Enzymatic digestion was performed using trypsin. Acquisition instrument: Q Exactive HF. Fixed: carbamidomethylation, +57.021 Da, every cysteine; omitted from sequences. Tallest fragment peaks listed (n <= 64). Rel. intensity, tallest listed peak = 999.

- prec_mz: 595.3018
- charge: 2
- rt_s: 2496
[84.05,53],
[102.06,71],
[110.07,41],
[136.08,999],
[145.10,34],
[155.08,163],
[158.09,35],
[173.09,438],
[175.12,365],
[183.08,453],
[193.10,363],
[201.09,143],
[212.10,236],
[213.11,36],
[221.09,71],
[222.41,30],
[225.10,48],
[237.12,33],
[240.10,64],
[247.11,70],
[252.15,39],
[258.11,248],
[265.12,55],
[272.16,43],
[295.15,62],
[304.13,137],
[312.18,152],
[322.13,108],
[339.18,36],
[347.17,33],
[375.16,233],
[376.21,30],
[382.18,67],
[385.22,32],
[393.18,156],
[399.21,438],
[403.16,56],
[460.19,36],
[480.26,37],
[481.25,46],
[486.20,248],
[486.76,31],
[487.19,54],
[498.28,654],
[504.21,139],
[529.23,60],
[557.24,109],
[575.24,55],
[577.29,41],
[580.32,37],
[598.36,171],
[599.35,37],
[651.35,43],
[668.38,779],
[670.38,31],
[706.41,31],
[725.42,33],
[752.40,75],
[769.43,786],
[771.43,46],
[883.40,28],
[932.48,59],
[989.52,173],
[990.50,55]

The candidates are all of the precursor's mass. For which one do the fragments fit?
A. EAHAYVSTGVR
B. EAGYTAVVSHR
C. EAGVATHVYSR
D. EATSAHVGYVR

EAGYTAVVSHR, option B. Matched b and y ion counts: 3 for A, 10 for B, 5 for C and 3 for D.

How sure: very strong, 99%
Ions assigned: 84.05 = Imm-E-H2O; 102.06 = a(1); 110.07 = Imm-H; 136.08 = Imm-Y; 158.09 = y(1)-NH3; 173.09 = a(2); 175.12 = y(1); 183.08 = b(2)-H2O; 193.10 = int GY-CO; 201.09 = b(2); 221.09 = int GY; 225.10 = int SH; 237.12 = int YT-CO; 240.10 = b(3)-H2O; 258.11 = b(3); 265.12 = int YT; 272.16 = int TAV; 295.15 = y(2)-NH3; 312.18 = y(2); 382.18 = y(3)-NH3; 385.22 = y(7)²⁺; 393.18 = int AGYT; 399.21 = y(3); 403.16 = b(4)-H2O; 481.25 = y(4)-NH3; 498.28 = y(4); 504.21 = b(5)-H2O; 575.24 = b(6)-H2O; 580.32 = y(5)-NH3; 668.38 = y(6); 769.43 = y(7); 989.52 = y(9)